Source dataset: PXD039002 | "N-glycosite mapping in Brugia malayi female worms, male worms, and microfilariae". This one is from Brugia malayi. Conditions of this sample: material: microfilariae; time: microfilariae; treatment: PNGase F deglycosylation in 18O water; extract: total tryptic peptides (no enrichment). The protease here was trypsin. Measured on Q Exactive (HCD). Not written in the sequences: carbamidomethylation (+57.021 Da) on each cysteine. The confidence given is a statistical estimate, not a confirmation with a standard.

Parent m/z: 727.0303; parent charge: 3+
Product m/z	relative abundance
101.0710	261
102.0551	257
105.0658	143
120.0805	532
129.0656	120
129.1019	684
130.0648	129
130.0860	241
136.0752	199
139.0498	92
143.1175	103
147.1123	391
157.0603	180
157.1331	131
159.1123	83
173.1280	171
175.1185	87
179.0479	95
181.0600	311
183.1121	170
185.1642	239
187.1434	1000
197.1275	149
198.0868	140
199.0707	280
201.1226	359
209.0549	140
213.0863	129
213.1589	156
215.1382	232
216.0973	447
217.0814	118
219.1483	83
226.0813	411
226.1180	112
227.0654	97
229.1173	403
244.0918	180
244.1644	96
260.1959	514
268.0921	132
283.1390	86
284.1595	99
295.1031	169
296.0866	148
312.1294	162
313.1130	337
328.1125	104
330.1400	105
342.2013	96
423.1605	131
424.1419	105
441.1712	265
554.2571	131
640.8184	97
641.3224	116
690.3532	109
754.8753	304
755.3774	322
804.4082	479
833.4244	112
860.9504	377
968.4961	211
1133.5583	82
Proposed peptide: ENSQLVEVFGDKTDELDLK
ID confidence: confident
Modified residues: none
Theoretical neutral mass: 2178.0692 Da
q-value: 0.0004
Matched peaks: 101.0710 (Imm-Q), 102.0551 (a1), 120.0805 (Imm-F), 129.1019 (y1-H2O), 130.0860 (y1-NH3), 147.1123 (y1), 216.0973 (a2), 226.0813 (b2-H2O), 227.0654 (b2-NH3), 244.0918 (b2), 260.1959 (y2), 312.1294 (int(NSQ-H2O)), 313.1130 (b3-H2O), 330.1400 (int(NSQ)), 342.2013 (int(LVE)), 441.1712 (b4-H2O), 554.2571 (b5-H2O), 640.8184 (y11^2), 641.3224 (y11^2 isotope), 690.3532 (y12^2), 754.8753 (y13^2), 755.3774 (y13^2 isotope), 804.4082 (y14^2), 833.4244 (y7), 860.9504 (y15^2), 968.4961 (y17^2), 1133.5583 (y10)